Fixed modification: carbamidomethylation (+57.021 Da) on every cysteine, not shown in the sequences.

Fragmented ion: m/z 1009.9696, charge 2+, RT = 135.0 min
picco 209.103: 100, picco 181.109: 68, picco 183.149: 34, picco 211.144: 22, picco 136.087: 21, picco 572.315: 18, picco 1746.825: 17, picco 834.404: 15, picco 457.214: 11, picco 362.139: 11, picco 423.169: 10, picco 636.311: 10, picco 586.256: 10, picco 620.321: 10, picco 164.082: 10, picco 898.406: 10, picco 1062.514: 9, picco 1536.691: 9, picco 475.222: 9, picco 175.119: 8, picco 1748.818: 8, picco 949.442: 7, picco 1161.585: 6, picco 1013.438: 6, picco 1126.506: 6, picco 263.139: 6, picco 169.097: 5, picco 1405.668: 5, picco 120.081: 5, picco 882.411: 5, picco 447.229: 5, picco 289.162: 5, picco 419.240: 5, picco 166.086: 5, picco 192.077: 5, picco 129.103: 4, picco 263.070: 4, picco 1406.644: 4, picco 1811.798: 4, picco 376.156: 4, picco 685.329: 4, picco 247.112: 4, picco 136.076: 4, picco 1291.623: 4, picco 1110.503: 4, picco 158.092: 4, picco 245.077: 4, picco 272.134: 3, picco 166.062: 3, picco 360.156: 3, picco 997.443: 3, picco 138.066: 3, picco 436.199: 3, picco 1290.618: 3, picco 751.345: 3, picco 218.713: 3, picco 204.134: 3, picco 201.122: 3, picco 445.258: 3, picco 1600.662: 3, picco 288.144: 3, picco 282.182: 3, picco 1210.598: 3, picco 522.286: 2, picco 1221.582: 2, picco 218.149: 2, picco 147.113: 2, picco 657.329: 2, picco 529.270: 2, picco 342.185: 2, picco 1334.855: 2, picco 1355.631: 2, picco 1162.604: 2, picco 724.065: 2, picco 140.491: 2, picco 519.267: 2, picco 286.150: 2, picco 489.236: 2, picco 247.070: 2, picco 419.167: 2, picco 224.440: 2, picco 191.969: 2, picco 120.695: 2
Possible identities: {"HAPIMDEVLDFDTVM[+15.9949]NR": "very high"}
Precursor mass error: +0.4 ppm
Matched intensity: 50%
Source protein: Formate acetyltransferase (pflB, B4EV98)
Location: 463-479
Species: Proteus mirabilis
Precursor neutral mass: 2017.925 Da
Order not shown by the fragments: H1-A2, P3-I4, M5-V8, T13-V14
Annotated peaks:
b2: 209.103
a2: 181.109
y5-CH4SO: 572.315
internal PIMD: 457.214
y5: 636.311
internal PIMDE: 586.256
y7: 898.406
y13-CH4SO: 1536.691
y1: 175.119
y8-CH4SO: 949.442
y10-CH4SO: 1161.585
y8: 1013.438
y9: 1126.506
y12-CH4SO: 1405.668
imm F: 120.081
y2: 289.162
b4: 419.240
y1-NH3: 158.092
y2-NH3: 272.134
internal IMD: 360.156
y3: 436.199
y6: 751.345
b3-H2O: 288.144
internal API: 282.182
internal PIM: 342.185
y3-NH3: 419.167

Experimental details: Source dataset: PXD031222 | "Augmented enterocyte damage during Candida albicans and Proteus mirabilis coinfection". Species listed for the study: Candida albicans and Proteus mirabilis HI4320. Experimental condition: strain: HI4320; medium: KBM cell culture medium; treatment: none (unconditioned medium); time: 5 h. Proteolytic enzyme: trypsin. MS/MS acquired on Q Exactive HF.